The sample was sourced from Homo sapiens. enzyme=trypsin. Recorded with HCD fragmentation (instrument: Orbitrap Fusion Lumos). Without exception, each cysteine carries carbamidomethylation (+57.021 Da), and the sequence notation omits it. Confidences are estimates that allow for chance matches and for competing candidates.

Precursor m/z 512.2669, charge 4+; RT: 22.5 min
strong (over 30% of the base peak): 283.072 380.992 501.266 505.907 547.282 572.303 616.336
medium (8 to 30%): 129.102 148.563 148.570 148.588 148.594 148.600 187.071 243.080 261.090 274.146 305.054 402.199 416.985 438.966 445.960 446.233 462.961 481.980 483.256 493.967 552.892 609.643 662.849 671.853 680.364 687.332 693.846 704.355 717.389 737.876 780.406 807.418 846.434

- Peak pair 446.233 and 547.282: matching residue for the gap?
  Delta = 101.049; match: threonine (T) (residue mass 101.048).

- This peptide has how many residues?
  Residue count: 20.

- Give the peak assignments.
  446.233 is y4 | 547.282 is y5 | 274.146 is y5(2+) | 717.389 is y7 | 846.434 is y8 | 616.336 is y12(2+) | 680.364 is y13(2+) | 737.876 is y14(2+) | 402.199 is b4 | 501.266 is b5 | 572.303 is b6 | 687.332 is b7 | 693.846 is b14(2+) | 129.102 is y1-18 | 671.853 is y13-17(2+) | 483.256 is b5-18 | 187.071 is int AD

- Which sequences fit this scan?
  KADSVAN(deam)QGTKVEGITNQGK - confident